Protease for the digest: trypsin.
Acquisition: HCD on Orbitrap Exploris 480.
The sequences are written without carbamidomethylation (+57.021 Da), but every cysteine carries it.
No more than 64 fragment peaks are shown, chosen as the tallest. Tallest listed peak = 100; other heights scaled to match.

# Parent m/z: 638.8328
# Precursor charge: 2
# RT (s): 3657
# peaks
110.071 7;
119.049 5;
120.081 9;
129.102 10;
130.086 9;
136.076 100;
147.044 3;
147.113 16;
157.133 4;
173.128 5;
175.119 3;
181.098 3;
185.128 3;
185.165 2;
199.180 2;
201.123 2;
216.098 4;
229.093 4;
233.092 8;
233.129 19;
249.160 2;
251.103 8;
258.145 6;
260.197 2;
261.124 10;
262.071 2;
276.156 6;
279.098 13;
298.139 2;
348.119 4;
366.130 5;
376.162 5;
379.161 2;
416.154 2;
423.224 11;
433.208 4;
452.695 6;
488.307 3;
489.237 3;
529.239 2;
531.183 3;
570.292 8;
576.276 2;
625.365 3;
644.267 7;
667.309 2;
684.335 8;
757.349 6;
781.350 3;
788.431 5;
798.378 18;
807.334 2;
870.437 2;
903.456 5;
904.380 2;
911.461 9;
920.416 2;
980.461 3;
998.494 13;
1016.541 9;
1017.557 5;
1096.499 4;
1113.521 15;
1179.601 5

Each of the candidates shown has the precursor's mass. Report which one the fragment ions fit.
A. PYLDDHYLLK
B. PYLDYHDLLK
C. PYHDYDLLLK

B
For the b and y ions, the match counts are 10 for A, 12 for B and 7 for C.

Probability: 99%
Ion assignments:
m/z 136.076: imm. Y
m/z 233.129: a2
m/z 147.113: y1
m/z 279.098: int DY
m/z 129.102: y1-H2O
m/z 261.124: b2
m/z 130.086: y1-NH3
m/z 1016.541: y8
m/z 251.103: int DY-CO
m/z 110.071: imm. H
m/z 452.695: b7++
m/z 903.456: y7
m/z 788.431: y6
m/z 1179.601: y9
m/z 625.365: y5
m/z 531.183: int DYHD
m/z 488.307: y4
m/z 489.237: b4
m/z 416.154: int DYH
m/z 904.380: b7
m/z 260.197: y2
m/z 529.239: int LDYH